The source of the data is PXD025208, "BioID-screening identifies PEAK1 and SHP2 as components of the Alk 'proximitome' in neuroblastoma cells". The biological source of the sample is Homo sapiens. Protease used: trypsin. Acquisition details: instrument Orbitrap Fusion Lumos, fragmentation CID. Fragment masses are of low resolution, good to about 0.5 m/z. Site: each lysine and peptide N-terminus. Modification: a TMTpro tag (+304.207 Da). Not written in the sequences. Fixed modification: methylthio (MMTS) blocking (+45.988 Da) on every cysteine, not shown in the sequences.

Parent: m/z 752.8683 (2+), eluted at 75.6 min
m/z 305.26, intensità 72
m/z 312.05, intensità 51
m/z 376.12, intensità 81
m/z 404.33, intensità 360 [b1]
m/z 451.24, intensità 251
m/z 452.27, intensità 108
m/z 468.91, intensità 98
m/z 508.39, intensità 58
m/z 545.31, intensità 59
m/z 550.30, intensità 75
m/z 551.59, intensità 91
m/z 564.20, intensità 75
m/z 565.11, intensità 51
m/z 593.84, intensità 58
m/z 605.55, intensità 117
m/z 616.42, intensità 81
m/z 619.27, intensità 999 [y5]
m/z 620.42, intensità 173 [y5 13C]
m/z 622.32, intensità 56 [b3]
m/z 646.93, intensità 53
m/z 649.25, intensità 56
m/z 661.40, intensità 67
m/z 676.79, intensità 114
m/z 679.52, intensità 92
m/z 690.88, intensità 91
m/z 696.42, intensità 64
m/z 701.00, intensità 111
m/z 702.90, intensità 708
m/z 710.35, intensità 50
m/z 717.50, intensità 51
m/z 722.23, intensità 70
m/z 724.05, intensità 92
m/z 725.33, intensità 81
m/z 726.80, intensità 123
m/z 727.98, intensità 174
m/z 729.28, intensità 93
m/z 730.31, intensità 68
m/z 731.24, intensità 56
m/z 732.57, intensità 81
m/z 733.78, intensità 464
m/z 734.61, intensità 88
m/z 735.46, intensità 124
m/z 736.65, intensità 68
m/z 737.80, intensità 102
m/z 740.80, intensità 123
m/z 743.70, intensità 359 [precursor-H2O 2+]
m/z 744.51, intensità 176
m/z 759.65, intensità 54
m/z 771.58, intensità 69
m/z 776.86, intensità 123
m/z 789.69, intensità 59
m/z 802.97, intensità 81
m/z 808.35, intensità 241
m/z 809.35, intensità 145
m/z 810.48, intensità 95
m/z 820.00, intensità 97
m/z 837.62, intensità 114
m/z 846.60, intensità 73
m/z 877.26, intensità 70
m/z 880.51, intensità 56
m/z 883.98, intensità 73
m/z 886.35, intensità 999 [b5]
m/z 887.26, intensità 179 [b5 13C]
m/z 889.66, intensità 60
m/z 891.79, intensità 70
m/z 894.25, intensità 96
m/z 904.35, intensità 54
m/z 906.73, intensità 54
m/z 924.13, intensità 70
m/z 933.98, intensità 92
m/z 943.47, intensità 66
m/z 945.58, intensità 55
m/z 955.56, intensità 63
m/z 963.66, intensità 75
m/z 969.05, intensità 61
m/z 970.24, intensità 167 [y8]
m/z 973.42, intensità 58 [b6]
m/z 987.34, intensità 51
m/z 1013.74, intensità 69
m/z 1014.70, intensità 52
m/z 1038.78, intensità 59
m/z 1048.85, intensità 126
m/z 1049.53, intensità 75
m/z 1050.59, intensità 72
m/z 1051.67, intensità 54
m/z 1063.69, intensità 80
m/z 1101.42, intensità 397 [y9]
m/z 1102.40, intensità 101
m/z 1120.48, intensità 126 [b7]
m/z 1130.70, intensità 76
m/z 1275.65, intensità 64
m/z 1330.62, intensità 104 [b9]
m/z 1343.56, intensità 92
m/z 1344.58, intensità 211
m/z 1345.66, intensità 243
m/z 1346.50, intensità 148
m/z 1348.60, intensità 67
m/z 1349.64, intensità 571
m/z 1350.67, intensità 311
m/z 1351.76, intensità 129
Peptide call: VMSCDSFPIR, probability 0.99
Modifications: only the fixed ones; Theoretical neutral mass: 1503.7209 Da; Precursor mass error: +0.8 ppm; Protein's organism: Homo sapiens; Observed mass: 1503.722 Da